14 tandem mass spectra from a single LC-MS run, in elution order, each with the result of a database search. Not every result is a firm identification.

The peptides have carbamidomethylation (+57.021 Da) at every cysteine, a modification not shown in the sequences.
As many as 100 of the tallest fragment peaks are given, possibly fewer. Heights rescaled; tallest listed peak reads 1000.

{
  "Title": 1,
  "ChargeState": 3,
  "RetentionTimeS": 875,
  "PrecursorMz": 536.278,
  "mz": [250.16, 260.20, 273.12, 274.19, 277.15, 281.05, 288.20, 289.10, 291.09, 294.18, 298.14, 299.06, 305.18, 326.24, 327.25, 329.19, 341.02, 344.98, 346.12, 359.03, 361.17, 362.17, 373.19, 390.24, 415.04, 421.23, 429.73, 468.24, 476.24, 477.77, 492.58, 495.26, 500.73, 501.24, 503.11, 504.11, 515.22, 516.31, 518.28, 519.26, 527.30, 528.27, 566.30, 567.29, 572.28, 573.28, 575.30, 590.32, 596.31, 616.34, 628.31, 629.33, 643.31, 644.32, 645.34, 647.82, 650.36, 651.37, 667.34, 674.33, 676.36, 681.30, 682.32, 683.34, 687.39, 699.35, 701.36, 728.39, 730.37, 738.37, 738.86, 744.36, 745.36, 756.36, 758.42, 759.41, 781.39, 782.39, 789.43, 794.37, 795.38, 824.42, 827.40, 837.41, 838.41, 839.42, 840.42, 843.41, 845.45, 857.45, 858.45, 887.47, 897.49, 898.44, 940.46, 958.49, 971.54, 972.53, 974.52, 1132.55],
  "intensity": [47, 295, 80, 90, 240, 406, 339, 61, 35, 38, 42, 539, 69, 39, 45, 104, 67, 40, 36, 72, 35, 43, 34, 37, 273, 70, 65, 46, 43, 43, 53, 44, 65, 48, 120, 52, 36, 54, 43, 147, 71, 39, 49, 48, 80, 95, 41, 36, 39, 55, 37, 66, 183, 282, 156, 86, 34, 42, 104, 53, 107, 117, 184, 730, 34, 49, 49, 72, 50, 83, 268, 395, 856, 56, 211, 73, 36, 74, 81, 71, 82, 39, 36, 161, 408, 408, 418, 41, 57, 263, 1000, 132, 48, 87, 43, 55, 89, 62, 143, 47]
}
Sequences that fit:
- IQAGRDDLAAQYASK - moderate, 70%
Annotated peaks:
ion	m/z
y3	305.18
y4	468.24
y5	596.31
b12-NH3++	643.31
y12++	647.82
y6	667.34
y13-H2O++	674.33
y13++	683.34
y7	738.37
y14-NH3++	738.86
b7	756.36

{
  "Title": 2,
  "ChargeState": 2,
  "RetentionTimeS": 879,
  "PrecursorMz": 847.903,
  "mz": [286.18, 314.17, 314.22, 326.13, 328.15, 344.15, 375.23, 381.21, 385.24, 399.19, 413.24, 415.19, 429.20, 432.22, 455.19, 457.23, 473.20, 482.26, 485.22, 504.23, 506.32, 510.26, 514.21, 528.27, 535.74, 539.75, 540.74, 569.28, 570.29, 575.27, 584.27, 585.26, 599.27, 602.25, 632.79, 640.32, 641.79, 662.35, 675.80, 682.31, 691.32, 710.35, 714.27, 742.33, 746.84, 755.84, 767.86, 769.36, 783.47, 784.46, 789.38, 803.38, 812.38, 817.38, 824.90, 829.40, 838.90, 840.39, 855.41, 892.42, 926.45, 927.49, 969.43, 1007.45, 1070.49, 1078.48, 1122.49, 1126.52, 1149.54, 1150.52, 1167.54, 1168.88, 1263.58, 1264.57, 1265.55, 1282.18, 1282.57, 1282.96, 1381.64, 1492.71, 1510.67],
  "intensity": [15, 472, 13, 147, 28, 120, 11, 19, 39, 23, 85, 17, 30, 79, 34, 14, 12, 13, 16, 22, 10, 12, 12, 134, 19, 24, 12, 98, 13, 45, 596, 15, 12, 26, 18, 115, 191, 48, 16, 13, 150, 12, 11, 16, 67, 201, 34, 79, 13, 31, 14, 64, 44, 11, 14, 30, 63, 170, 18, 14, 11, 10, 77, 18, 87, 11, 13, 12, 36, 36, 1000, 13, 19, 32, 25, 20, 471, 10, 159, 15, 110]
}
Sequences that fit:
- AIEVDPTEAEAHRDAA - very strong, 99%
Annotated peaks:
ion	m/z
a3	286.18
b3	314.17
internal EVD-H2O	326.13
internal PTE	328.15
internal EVD	344.15
a4	385.24
internal PTEA	399.19
b4	413.24
y4	432.22
internal IEVD	457.23
y9++	485.22
b5-H2O	510.26
b5	528.27
y10++	535.74
y5	569.28
y11-H2O++	575.27
y11++	584.27
y12-H2O++	632.79
y6	640.32
y12++	641.79
y13-H2O++	682.31
y13++	691.32
b13++	710.35
y14-H2O++	746.84
y14++	755.84
b14++	767.86
y7	769.36
b15++	803.38
y15++	812.38
precursor-H2O++	838.90
y8	840.39
b8	855.41
b9	926.45
y9	969.43
y10	1070.49
b11	1126.52
y11-H2O	1149.54
y11-NH3	1150.52
y11	1167.54
b12	1263.58
y12-NH3	1265.55
y12	1282.57
y13	1381.64
y14	1510.67

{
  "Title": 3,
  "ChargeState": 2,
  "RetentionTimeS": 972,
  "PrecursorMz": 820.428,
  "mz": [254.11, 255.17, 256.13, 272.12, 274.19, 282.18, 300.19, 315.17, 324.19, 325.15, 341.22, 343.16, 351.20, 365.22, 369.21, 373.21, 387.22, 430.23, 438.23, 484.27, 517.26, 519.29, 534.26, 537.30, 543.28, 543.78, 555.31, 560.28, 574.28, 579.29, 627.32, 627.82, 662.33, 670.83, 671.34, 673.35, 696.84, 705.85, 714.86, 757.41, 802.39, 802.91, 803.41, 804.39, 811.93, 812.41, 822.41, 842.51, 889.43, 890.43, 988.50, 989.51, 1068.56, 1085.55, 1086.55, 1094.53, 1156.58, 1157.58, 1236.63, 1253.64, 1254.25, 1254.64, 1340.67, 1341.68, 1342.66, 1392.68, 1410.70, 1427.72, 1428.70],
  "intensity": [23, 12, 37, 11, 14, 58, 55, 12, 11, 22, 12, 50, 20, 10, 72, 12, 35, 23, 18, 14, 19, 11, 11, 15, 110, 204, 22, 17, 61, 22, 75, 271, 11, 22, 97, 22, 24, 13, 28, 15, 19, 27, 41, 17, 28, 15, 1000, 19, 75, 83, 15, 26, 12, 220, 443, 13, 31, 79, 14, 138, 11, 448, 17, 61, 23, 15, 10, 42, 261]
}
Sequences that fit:
- LVSSPAPVSEVGSGPEK - very strong, 99%
Annotated peaks:
ion	m/z
internal SSP-H2O	254.11
internal SPA	256.13
internal SSP	272.12
b3-H2O	282.18
b3	300.19
internal SSPA	343.16
internal PAPV	365.22
b4-H2O	369.21
y3	373.21
b4	387.22
y4	430.23
b5	484.27
y5	517.26
b6-H2O	537.30
y11++	543.28
b6	555.31
y6	574.28
y13++	627.32
y14-NH3++	662.33
y14++	670.83
y7	673.35
y15-NH3++	705.85
y8	802.39
y9	889.43
y9 isotope	890.43
y10	988.50
y11	1085.55
y12	1156.58
y13	1253.64
y14	1340.67
y15	1427.72

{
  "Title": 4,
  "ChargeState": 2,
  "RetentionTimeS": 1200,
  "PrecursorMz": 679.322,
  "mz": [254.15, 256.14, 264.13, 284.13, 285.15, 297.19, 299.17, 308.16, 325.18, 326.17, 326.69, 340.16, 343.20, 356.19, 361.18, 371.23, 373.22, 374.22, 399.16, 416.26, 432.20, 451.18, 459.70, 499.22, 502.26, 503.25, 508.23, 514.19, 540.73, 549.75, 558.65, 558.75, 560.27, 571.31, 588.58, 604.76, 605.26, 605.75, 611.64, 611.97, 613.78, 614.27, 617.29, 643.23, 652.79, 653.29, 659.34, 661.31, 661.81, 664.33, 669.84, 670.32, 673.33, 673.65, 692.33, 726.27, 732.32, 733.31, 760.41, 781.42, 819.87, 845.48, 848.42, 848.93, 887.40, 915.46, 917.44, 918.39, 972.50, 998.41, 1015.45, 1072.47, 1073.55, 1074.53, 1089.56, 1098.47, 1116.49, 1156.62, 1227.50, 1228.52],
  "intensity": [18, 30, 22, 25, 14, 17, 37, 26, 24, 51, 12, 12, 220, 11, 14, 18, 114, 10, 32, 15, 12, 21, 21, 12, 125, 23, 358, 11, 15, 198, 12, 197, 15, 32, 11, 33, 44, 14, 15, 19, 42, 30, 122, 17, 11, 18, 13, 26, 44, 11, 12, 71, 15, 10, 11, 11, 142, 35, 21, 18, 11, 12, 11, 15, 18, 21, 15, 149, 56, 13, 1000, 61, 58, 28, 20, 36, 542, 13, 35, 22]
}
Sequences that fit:
- LQTPWDDEPTR - very strong, 99%
Annotated peaks:
ion	m/z
b3-NH3	326.17
b3	343.20
y3	373.22
y7-NH3++	451.18
y8-H2O++	499.22
y4	502.26
y8++	508.23
internal PWDD	514.19
y9-H2O++	549.75
y9++	558.75
y10-H2O++	613.78
y10-NH3++	614.27
y5	617.29
precursor-H2O++	670.32
y6	732.32
y7	918.39
y8	1015.45
y9	1116.49

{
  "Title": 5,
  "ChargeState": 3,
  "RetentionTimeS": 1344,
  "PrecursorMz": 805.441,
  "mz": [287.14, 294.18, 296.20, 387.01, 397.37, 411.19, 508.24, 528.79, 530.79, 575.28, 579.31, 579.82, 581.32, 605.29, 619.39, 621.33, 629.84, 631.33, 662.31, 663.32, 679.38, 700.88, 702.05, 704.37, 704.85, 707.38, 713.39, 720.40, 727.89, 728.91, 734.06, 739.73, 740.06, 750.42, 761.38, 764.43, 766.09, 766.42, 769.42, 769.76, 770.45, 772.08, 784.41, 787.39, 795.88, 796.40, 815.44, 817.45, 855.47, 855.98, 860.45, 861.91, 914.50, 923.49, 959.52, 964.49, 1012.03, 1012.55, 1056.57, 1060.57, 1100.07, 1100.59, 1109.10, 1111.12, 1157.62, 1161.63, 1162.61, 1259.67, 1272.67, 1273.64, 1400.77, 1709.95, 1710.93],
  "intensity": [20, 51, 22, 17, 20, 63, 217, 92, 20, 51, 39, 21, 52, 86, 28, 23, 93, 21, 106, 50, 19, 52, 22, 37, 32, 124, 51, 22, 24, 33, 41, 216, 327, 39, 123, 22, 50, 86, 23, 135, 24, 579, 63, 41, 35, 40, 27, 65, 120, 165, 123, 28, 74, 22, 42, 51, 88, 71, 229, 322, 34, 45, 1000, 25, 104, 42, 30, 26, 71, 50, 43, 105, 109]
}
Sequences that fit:
- VPPPPTDPIVKDTPVVVSGGANEK picked at isotope +1 - very strong, 99%
Annotated peaks:
ion	m/z
b3	294.18
internal PVV	296.20
internal PPTD	411.19
internal PPPTD	508.24
y11++	528.79
y6	575.28
y12++	579.31
y7	662.31
b13++	679.38
y14++	700.88
b7	704.37
y21+++	707.38
b14++	727.89
y22+++	739.73
y22+++ isotope	740.06
y15++	750.42
y8	761.38
y23+++	772.08
y17++	855.47
y9	860.45
b9	914.50
y10	959.52
y20++	1012.03
b21++	1012.55
y11	1056.57
y21++	1060.57
y22-H2O++	1100.07
y22-NH3++	1100.59
y22++	1109.10
y12	1157.62
y13	1272.67
y14	1400.77
y17	1709.95

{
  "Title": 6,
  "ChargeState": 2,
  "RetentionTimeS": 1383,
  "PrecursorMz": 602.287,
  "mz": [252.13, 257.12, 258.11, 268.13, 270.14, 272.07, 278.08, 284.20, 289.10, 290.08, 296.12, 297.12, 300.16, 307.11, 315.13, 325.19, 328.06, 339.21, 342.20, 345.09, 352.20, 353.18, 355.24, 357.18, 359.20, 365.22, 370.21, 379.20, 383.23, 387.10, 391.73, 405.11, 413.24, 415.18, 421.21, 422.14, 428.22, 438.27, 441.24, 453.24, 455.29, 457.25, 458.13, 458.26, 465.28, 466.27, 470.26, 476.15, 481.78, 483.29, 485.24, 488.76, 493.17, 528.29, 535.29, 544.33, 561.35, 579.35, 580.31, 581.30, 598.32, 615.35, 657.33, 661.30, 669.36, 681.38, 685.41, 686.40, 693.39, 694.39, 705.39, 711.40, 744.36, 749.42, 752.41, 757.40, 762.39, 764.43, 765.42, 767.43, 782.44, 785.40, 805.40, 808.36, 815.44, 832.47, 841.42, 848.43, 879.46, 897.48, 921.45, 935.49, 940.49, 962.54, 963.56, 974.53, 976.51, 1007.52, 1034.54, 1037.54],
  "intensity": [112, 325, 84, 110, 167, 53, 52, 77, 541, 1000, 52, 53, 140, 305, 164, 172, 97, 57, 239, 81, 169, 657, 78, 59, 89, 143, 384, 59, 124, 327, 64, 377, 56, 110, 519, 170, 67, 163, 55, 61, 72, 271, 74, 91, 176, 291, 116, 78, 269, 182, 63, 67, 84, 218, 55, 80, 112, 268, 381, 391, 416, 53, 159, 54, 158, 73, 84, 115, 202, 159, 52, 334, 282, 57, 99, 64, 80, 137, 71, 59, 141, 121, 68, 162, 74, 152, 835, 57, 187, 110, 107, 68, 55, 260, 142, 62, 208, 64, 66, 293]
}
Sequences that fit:
- QQLIDLADQC - very strong, 99%
Annotated peaks:
ion	m/z
b2	257.12
y2-H2O	289.10
y2-NH3	290.08
internal DLA	300.16
y2	307.11
internal ADQ	315.13
internal LID	342.20
b3-H2O	352.20
b3-NH3	353.18
internal QLI	355.24
b3	370.21
y3-NH3	405.11
internal IDLA	413.24
internal DLAD	415.18
y3	422.14
internal LADQ	428.22
internal LIDL	455.29
b4-H2O	465.28
b4-NH3	466.27
internal QLID	470.26
y4-NH3	476.15
b4	483.29
y4	493.17
b5-H2O	580.31
b5-NH3	581.30
b5	598.32
b6-H2O	693.39
b6	711.40
b7-H2O	764.43
b7-NH3	765.42
b7	782.44
b8-H2O	879.46
b8	897.48
b9-H2O	1007.52

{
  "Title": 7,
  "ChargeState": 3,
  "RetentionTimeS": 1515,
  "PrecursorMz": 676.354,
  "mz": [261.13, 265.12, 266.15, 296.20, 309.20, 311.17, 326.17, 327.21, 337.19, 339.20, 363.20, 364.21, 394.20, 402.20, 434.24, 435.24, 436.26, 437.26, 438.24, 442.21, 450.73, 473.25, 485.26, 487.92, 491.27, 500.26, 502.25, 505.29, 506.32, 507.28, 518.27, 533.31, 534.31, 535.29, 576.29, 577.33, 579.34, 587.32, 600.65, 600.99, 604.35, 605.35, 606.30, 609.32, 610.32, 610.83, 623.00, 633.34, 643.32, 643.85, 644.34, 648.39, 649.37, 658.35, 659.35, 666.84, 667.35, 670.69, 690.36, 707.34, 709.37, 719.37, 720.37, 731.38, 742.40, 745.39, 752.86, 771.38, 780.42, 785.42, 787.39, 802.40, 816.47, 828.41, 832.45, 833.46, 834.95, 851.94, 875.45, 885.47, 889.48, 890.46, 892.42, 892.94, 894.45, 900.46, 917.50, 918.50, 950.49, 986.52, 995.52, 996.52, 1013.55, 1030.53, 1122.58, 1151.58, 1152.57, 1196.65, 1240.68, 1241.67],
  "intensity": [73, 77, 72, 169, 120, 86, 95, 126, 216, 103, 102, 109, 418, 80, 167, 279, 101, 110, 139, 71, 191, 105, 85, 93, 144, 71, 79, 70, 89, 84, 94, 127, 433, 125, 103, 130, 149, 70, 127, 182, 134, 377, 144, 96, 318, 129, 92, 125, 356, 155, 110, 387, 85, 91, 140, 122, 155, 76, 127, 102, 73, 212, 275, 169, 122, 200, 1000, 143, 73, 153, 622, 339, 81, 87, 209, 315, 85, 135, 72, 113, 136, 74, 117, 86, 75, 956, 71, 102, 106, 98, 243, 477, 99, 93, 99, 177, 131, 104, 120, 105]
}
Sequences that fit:
- AGVPVVPGTTEPIPSVEEAR with a sodium ion in place of a proton (+21.982 Da); the site is not settled - weak, 40%
Annotated peaks:
ion	m/z
internal VPV	296.20
y7++	394.20
y14++	752.86
y7	787.39
y15++	802.40
y16++	851.94

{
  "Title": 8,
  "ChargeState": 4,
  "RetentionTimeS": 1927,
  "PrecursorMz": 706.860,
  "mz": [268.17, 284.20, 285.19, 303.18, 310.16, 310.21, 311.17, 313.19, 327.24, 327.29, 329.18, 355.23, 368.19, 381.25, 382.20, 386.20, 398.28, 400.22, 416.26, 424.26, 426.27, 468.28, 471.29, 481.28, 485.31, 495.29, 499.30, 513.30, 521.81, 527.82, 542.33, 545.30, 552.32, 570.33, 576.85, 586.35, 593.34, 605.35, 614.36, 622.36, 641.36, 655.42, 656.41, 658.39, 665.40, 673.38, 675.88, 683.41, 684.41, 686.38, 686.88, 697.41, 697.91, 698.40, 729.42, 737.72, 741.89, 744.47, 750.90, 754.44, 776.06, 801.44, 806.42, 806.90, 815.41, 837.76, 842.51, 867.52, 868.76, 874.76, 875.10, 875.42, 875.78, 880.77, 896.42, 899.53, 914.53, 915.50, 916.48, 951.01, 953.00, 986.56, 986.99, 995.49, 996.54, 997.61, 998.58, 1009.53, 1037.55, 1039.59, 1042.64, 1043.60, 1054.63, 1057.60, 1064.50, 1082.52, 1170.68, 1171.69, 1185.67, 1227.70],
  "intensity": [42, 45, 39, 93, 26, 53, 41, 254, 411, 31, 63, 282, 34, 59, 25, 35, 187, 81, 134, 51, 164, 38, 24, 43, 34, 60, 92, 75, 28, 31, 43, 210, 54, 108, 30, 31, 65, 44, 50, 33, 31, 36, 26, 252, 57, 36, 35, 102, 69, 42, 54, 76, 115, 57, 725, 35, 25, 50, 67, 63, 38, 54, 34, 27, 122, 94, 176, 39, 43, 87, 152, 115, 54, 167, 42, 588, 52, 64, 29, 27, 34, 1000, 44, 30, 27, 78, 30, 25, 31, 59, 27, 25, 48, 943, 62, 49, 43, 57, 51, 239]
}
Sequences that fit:
- ALESVDHTAASIEEEAEKIQANELVK - strong, 90%
Annotated peaks:
ion	m/z
y9-NH3++	513.30
y9++	521.81
y10++	586.35
y6	673.38
y12++	686.38
y12++ isotope	686.88
y13-H2O++	741.89
y13++	750.90
y7	801.44
y14-H2O++	806.42
y14-NH3++	806.90
y14++	815.41
y23+++	837.76
y24+++	880.77
y8	914.53
y17++	951.01
b10	995.49
y9	1042.64
b11-H2O	1064.50
b11	1082.52
y10	1171.69

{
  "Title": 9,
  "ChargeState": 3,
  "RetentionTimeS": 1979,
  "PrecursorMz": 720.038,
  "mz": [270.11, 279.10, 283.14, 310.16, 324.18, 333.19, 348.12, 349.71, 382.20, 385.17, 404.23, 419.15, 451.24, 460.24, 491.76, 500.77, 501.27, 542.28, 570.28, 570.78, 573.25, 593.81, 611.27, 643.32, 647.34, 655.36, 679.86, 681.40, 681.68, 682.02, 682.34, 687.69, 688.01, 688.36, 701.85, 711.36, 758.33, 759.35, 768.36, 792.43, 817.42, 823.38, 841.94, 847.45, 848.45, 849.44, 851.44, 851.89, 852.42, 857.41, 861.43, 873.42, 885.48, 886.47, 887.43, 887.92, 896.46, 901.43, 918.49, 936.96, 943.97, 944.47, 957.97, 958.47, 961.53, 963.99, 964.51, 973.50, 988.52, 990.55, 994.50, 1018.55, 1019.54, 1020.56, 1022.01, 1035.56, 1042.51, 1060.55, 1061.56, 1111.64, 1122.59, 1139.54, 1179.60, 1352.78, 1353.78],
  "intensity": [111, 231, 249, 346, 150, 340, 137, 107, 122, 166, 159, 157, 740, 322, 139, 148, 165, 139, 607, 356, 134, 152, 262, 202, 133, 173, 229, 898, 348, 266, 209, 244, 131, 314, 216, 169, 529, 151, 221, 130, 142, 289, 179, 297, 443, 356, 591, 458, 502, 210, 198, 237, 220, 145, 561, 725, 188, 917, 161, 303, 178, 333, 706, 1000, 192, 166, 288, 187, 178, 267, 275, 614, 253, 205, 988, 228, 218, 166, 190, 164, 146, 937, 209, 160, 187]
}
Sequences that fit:
- TRFHLYTVPGQVFYDASR picked at isotope +1 - very strong, 99%
Annotated peaks:
ion	m/z
internal PGQ	283.14
y3	333.19
internal VPGQ	382.20
b7-H2O++	451.24
b7++	460.24
b8-H2O++	500.77
b8-NH3++	501.27
b4	542.28
y10++	570.28
y5	611.27
b5	655.36
y6	758.33
y7	857.41
a8	990.55
b8	1018.55
y17-H2O++	1019.54
y9	1042.51
y10	1139.54

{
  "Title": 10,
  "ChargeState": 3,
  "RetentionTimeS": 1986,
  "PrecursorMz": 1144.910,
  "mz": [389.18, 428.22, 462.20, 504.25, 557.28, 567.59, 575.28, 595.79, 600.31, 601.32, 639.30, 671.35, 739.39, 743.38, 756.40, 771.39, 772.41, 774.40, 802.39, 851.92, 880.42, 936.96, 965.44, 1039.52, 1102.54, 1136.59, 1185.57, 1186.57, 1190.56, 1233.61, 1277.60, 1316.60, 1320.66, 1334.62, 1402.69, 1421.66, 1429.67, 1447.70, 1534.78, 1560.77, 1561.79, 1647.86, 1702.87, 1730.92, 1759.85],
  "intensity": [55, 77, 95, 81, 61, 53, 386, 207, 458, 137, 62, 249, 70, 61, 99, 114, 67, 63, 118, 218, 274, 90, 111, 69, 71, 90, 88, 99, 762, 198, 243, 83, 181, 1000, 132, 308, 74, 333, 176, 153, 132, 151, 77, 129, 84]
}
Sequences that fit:
- FIGDAAPVSQDTSITQAGIILGSPQYMAPEQAR - strong, 90%
Annotated peaks:
ion	m/z
internal PQY	389.18
b5	504.25
b6-H2O	557.28
b6	575.28
y10++	595.79
y5	600.31
y11++	639.30
y6	671.35
b8	771.39
y7	802.39
y8	965.44
y10	1190.56
y11	1277.60
y12-H2O	1316.60
y12	1334.62
b14	1402.69
y13-H2O	1429.67
y13	1447.70
y14	1560.77
b18	1759.85

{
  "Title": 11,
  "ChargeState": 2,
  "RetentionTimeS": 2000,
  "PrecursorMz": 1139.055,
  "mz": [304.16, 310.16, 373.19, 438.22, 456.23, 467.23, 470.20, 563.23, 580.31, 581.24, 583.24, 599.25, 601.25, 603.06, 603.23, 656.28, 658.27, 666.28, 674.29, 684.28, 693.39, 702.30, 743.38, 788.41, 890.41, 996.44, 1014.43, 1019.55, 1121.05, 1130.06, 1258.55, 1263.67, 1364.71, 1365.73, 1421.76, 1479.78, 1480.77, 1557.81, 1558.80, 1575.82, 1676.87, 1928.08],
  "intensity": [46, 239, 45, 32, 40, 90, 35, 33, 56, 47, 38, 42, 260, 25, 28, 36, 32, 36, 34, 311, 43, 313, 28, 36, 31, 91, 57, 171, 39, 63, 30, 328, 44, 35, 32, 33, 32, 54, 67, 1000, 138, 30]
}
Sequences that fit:
- MDK[Biotin]TPGGTPFPTQLLYER - strong, 90%
Annotated peaks:
ion	m/z
y2	304.16
internal K[Biotin]T-H2O	438.22
internal K[Biotin]T	456.23
y3	467.23
internal DK[Biotin]	470.20
y4	580.31
b3-H2O	583.24
b3	601.25
b4-H2O	684.28
y5	693.39
b4	702.30
y14++	788.41
b8	1014.43
y8	1019.55
precursor-H2O++	1130.06
b10	1258.55
y10	1263.67
y14-H2O	1557.81
y14-NH3	1558.80
y14	1575.82
y15	1676.87

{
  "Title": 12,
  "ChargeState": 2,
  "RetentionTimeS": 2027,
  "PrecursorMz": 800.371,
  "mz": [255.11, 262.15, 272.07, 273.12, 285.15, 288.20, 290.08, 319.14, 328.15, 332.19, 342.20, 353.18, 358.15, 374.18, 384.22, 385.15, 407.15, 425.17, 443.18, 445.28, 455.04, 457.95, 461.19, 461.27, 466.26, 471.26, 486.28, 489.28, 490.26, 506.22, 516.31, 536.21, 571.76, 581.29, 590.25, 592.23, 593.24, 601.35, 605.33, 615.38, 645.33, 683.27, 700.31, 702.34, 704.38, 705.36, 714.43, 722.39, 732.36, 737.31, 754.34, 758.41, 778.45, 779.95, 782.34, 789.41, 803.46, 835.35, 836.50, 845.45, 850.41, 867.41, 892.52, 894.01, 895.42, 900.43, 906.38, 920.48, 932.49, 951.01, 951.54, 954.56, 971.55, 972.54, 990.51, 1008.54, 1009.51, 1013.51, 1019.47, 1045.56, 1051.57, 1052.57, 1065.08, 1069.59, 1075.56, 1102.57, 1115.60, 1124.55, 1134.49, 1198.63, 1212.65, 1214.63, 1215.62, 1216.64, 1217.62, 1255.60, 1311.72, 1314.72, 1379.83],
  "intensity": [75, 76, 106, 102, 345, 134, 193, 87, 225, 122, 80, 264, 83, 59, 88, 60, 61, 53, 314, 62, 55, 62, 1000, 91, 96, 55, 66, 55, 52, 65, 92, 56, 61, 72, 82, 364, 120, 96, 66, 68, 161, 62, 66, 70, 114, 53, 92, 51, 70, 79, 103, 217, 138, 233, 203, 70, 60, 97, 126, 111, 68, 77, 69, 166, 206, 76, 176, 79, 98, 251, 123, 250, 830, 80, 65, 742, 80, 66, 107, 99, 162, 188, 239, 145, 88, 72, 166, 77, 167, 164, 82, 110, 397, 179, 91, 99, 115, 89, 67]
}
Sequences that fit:
- YGGEEFVIIMPETD - moderate, 80%
Annotated peaks:
ion	m/z
b4	407.15
y4-H2O	443.18
y4	461.19
y5	592.23
b6	683.27
a7	754.34
b7	782.34
b8	895.42
b9-H2O	990.51

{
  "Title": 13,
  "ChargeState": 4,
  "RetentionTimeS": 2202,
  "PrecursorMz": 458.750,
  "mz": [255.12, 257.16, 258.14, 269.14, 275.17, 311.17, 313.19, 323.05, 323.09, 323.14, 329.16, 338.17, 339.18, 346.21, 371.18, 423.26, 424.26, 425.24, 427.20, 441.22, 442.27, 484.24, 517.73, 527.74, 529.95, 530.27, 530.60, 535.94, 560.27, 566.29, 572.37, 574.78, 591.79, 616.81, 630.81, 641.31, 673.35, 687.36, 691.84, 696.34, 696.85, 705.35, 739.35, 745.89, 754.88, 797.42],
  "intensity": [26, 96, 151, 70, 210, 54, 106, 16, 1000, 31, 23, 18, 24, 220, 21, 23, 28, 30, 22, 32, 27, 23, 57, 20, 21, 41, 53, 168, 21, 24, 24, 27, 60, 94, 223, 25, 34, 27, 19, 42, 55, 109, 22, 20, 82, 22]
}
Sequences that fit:
- IIPVNLSELGGELIAQK with a calcium ion in place of two protons (+37.947 Da) (unlocalised) - strong, 90%
Annotated peaks:
ion	m/z
y2-H2O	257.16
y2-NH3	258.14
y2	275.17
internal PVN	311.17
y3	346.21
internal IPVN	424.26
y8++	427.20
y4-NH3	442.27
y5	572.37
y11++	591.79
y13-H2O++	696.34
y13-NH3++	696.85
y13++	705.35
y6	739.35
y14-H2O++	745.89
y14++	754.88

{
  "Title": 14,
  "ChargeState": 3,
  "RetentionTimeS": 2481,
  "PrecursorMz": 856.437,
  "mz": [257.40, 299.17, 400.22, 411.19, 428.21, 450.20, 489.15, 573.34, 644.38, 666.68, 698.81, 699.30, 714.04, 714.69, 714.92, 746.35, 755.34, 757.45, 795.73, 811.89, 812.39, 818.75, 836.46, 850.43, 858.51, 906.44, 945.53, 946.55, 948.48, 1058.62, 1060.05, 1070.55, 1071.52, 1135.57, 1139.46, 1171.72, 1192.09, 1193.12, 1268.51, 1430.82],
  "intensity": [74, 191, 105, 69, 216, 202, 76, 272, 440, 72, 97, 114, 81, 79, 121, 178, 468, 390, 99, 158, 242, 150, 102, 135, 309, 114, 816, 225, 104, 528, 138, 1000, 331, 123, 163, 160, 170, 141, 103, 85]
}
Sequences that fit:
- LANEPFSDQDEKLLSTIAGEVLR with a sodium ion in place of a proton (+21.982 Da) (unlocalised) - strong, 90%
Annotated peaks:
ion	m/z
b3	299.17
a4	400.22
b4-NH3	411.19
b4	428.21
y5	573.34
y6	644.38
b12++	698.81
y13++	714.92
b13-H2O++	746.35
b13++	755.34
y7	757.45
b14++	811.89
b14++ isotope	812.39
y15++	836.46
precursor-H2O+++	850.43
y8	858.51
y9	945.53
y17++	948.48
y10	1058.62
y19++	1070.55
b10	1139.46
y11	1171.72
y21++	1192.09
b11	1268.51

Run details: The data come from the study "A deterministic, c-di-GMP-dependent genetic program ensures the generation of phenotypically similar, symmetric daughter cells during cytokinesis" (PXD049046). The sample was taken from Myxococcus xanthus. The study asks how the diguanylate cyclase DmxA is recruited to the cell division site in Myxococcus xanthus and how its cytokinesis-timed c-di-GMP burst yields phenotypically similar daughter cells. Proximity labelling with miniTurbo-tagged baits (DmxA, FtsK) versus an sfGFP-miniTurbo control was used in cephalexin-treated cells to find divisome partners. The digesting enzyme was trypsin. For these measurements the instrument was Orbitrap Exploris 480 and fragmentation was done by HCD.